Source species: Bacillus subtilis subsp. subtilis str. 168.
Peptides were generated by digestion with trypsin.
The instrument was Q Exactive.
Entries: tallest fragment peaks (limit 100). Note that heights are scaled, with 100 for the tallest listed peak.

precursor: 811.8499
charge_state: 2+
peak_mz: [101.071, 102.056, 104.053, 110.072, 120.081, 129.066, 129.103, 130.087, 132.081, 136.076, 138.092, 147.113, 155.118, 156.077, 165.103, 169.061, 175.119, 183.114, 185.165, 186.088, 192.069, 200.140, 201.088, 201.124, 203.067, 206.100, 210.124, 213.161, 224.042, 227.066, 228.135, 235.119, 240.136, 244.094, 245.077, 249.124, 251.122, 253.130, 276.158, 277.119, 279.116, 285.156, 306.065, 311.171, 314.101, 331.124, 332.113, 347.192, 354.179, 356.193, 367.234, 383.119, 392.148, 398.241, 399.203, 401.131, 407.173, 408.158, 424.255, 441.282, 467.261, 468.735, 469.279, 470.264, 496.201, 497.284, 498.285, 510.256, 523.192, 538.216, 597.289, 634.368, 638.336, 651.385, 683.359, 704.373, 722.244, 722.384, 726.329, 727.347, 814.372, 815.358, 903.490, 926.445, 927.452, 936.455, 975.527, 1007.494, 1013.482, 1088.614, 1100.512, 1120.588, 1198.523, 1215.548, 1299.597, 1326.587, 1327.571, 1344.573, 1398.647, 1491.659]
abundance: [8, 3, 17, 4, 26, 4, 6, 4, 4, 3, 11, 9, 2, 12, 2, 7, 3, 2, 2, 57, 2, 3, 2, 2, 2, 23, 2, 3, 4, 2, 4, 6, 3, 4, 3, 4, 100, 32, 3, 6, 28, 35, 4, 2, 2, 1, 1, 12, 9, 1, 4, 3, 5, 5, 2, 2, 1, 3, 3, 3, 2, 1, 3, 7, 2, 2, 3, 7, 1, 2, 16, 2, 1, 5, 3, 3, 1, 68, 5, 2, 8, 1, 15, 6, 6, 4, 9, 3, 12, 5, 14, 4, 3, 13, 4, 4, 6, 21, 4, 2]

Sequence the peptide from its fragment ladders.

In neutral form, the 2+ precursor at m/z 811.8499 has a mass of 1621.685 Da.

Take water plus a proton (19.018) as the start and read the y series from the C-terminus:
y1 147.113: +128.095 = K
y2 276.158: +129.045 = E
y3 347.192: +71.034 = A
y4 510.256: +163.064 = Y
y5 597.289: +87.033 = S
y6 726.329: +129.040 = E
y8 926.445: +200.116 = a gap that may be L/I + S, or T + V (this step gives no order)
y9 1013.482: +87.037 = S
y10 1100.512: +87.030 = S
y11 1215.548: +115.036 = D
y12 1344.573: +129.025 = a mass that would fit E
y13 1491.659: +147.086 = F
From the end of the y ladder to the whole peptide (MH+): 131.03 = M

The b ions, taken from the N-terminus, build up from a proton (1.007):
b2 279.116: +278.109 = a gap that may be D + Y, or F + M (this step gives no order)
b3 408.158: +129.042 = a mass that would fit E
b4 523.192: +115.034 = D

The steps fix MF[gap 129.042]DSS[gap 200.116]ESYAEK, where a mass stands for residues that they leave open.

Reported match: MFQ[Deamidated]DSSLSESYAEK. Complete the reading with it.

129.042 Da is Q[Deamidated], whose residues add up to 129.043.
200.116 Da is LS, whose residues add up to 200.116.
Its calculated mass is 1621.682 Da, and the precursor gives 1621.685.

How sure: 99%
Fragment ions: y1 (147.113) | y2 (276.158) | y3 (347.192) | y4 (510.256) | y5 (597.289) | y6 (726.329) | y8 (926.445) | y9 (1013.482) | y10 (1100.512) | y11 (1215.548) | y12 (1344.573) | y13 (1491.659) | b2 (279.116) | b3 (408.158) | b4 (523.192) | y1-H2O (129.103) | y1-NH3 (130.087) | y11-NH3 (1198.523) | y12-H2O (1326.587) | y12-NH3 (1327.571) | a2 (251.122) | int(FQ[Deamidated]D) (392.148) | E immonium (102.056) | M immonium (104.053) | F immonium (120.081) | Y immonium (136.076) | y8+i (927.452)